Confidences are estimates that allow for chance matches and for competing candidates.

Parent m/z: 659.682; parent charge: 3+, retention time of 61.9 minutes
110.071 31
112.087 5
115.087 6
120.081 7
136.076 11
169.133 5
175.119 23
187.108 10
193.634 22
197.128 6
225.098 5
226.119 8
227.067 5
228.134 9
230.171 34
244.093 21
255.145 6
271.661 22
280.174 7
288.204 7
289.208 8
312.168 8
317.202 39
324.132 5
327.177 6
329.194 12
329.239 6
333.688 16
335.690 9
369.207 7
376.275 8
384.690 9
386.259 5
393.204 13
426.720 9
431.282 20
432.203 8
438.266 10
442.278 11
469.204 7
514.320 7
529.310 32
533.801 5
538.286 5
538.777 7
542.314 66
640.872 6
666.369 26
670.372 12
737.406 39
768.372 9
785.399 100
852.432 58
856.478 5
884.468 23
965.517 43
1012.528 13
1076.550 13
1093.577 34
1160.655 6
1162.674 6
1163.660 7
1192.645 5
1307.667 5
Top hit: [+229.1629]-SPQQDVQIDAHSLGPR (99%)
Modifications: a TMT 6/10/11-plex tag on the N-terminus; Elemental formula: C81[13C]4H138N25[15N]O28; Intensity explained: 76%; Bonds covered: 13 of 15; Order not fixed by the main ion series: P2-Q3, G14-P15
Fragment annotation: {"y1": 175.119, "y3": 329.194, "y4": 442.278, "y5": 529.310, "y6": 666.369, "y6^2": 333.688, "y7": 737.406, "y7^2": 369.207, "y8": 852.432, "y8^2": 426.720, "y9": 965.517, "y10": 1093.577, "y11": 1192.645, "y12": 1307.667, "b1": 317.202, "b3": 542.314, "b4": 670.372, "b5": 785.399, "b6": 884.468, "b7": 1012.528, "y2-NH3": 255.145, "y3-NH3": 312.168, "y10-NH3": 1076.550, "y10-H2O^2": 538.286, "y10-NH3^2": 538.777, "a1": 289.208, "a2": 386.259, "a3": 514.320, "a6": 856.478, "int(HS)": 225.098, "int(PQ)": 226.119, "int(VQ)": 228.134, "int(QD)": 244.093, "int(DAH)": 324.132, "int(PQQD)": 469.204, "imm H": 110.071, "imm R-NH3": 112.087, "intact tag": 230.171}

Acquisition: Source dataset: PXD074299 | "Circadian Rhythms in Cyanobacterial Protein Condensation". Source species: Synechococcus elongatus PCC 7942 = FACHB-805. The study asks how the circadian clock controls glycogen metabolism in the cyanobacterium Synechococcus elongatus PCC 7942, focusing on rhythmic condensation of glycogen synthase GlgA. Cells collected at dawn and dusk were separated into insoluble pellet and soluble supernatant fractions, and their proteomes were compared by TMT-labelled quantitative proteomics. Sample conditions: strain: PCC 7942; time: dawn; extract: soluble supernatant fraction. The proteins had been digested by trypsin. Mass spectrometer: Orbitrap Fusion Lumos. Fragmentation method: HCD.